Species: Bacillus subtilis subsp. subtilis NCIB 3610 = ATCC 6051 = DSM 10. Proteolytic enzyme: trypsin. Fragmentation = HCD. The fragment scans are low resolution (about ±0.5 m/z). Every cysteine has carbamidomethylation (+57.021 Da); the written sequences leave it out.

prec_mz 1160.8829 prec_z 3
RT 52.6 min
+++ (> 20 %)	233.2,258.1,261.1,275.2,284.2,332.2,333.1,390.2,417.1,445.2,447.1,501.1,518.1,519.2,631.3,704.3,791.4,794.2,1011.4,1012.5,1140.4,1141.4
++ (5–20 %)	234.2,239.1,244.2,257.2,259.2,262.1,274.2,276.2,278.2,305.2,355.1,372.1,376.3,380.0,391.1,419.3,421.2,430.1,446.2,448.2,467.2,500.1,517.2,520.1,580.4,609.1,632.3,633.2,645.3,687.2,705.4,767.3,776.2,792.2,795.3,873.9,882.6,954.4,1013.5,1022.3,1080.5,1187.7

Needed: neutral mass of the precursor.
Mass (neutral) 3479.627 Da, computed as (m/z − 1.00728) × 3.

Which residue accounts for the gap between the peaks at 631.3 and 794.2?
The gap equals 162.9 and corresponds to tyrosine (Y), which has a residue mass of 163.1.

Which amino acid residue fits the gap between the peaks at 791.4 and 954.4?
Difference 163.0, in line with tyrosine (Y) (residue mass 163.1).

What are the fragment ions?
y2	275.2
y3	390.2
y5	704.3
y6	791.4
y7	954.4
y8	1011.4
y9	1140.4
b3	284.2
b4	447.1
b6	631.3
b7	794.2
y2-H2O	257.2
y2-NH3	258.1
y3-H2O	372.1
y5-NH3	687.2
b7-H2O	776.2
b5-H2O or y4-H2O	500.1
y4-NH3 or b5-NH3	501.1
y4 or b5	518.1
y3 13C	391.1
b4 13C	448.2
b6 13C	632.3
y5 13C	705.4
y6 13C	792.2
b7 13C	795.3
y8 13C	1012.5

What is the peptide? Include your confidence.
* ADPYAIYSEVRPNTASLTYDLEGYSWQDQK - 0.98

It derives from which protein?
1,4-alpha-glucan branching enzyme GlgB (glgB, P39118), residues 104 to 133.

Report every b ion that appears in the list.
b3, b4, b6 and b7.